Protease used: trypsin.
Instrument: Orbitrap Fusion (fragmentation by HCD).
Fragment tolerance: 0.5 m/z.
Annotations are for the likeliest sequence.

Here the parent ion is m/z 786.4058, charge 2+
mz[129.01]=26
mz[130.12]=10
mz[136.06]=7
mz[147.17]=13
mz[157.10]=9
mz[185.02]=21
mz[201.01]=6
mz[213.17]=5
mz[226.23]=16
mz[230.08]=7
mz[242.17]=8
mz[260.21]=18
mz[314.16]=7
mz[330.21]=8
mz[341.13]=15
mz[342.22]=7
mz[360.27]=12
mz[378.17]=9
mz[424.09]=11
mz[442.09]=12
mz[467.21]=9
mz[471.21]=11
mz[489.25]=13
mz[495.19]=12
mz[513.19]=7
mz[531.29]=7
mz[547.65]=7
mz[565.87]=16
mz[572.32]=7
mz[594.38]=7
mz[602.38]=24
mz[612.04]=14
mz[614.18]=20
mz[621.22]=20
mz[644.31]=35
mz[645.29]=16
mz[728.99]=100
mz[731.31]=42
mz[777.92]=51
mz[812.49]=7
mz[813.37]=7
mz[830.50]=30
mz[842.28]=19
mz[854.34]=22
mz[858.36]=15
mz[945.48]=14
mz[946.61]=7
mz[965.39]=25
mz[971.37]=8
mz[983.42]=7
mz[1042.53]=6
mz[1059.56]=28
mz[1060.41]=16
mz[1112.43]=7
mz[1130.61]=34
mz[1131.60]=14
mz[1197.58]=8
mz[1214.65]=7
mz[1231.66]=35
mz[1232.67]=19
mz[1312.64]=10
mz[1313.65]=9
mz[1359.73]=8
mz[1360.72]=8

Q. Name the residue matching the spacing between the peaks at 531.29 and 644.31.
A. The match is leucine or isoleucine (L/I): gap 113.02, residue mass 113.08.

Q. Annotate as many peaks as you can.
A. 147.17 y1 +K | 260.21 y2 +I | 531.29 y4 +RD | 644.31 y5 +L | 858.36 y7 +VD | 945.48 y8 +S | 1059.56 y9 +N | 1130.61 y10 +A | 565.87 y10++ | 1231.66 y11 +T | 1359.73 y12 +Q | 728.99 y13++ +P | 213.17 b2 +DP | 341.13 b3 +Q | 442.09 b4 +T | 513.19 b5 +A | 813.37 b8 +NSV | 1197.58 b11 +DLR | 1312.64 b12 +D | 129.01 y1-H2O | 242.17 y2-H2O | 1042.53 y9-NH3 | 1214.65 y11-NH3 | 424.09 b4-H2O | 495.19 b5-H2O | 185.02 a2 | 645.29 y5 M+1 | 946.61 y8 M+1 | 1060.41 y9 M+1 | 1131.60 y10 M+1 | 1232.67 y11 M+1 | 1313.65 b12 M+1 | 1360.72 y12 M+1

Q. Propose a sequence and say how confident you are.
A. DPQTANSVDLRDIK (0.99)

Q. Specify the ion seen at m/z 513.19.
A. The identity of the m/z 513.19 peak is b5: the first 5 residues (DPQTA), charge 1+.

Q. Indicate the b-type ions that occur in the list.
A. b2, b3, b4, b5, b8, b11 and b12.